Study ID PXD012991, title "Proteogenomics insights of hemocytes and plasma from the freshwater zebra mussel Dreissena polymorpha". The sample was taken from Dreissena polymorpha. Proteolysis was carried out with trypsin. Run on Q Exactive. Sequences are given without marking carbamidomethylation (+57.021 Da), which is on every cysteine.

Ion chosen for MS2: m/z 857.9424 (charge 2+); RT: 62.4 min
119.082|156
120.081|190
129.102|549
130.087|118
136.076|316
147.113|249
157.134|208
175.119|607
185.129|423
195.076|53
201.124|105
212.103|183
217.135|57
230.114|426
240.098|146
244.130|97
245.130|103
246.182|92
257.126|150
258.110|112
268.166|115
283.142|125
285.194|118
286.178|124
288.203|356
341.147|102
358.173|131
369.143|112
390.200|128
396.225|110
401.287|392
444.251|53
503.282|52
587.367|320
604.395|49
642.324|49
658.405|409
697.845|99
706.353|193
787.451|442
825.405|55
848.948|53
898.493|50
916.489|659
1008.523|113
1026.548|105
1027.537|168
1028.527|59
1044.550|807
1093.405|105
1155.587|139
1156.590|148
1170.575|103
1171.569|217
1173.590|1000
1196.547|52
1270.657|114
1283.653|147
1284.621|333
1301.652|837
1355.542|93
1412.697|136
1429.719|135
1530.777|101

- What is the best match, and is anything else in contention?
  - LATQQEQEEAWIIR [0.99]

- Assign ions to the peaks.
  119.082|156 [?]
120.081|190 [?]
129.102|549 [?]
130.087|118 [?]
136.076|316 [?]
147.113|249 [?]
157.134|208 [a(2)+]
175.119|607 [y(1)+]
185.129|423 [b(2)+]
195.076|53 [?]
201.124|105 [?]
212.103|183 [TQ-H2O internal]
217.135|57 [?]
230.114|426 [TQ internal]
240.098|146 [QE-H2O internal]
244.130|97 [?]
245.130|103 [?]
246.182|92 [?]
257.126|150 [QQ internal]
258.110|112 [QE internal]
268.166|115 [b(3)-H2O+]
283.142|125 [?]
285.194|118 [?]
286.178|124 [b(3)+]
288.203|356 [y(2)+]
341.147|102 [?]
358.173|131 [TQQ internal]
369.143|112 [?]
390.200|128 [?]
396.225|110 [b(4)-H2O+]
401.287|392 [y(3)+]
444.251|53 [?]
503.282|52 [?]
587.367|320 [y(4)+]
604.395|49 [?]
642.324|49 [y(10)-H2O++]
658.405|409 [y(5)+]
697.845|99 [?]
706.353|193 [y(11)-H2O++]
787.451|442 [y(6)+]
825.405|55 [?]
848.948|53 [?]
898.493|50 [?]
916.489|659 [y(7)+]
1008.523|113 [?]
1026.548|105 [y(8)-H2O+]
1027.537|168 [?]
1028.527|59 [?]
1044.550|807 [y(8)+]
1093.405|105 [?]
1155.587|139 [y(9)-H2O+]
1156.590|148 [y(9)-H2O+ iso1]
1170.575|103 [?]
1171.569|217 [?]
1173.590|1000 [y(9)+]
1196.547|52 [?]
1270.657|114 [?]
1283.653|147 [?]
1284.621|333 [y(10)-NH3+]
1301.652|837 [y(10)+]
1355.542|93 [?]
1412.697|136 [?]
1429.719|135 [y(11)+]
1530.777|101 [?]

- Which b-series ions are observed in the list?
  b2 and b3.

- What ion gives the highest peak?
  m/z 1173.590 is due to y(9)+, that is, the last 9 residues (EQEEAWIIR), charge 1+.

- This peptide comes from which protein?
  Uncharacterized protein (DPMN_109177, A0A9D4QLQ9), residues 219 to 232.

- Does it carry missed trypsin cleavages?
  No missed sites.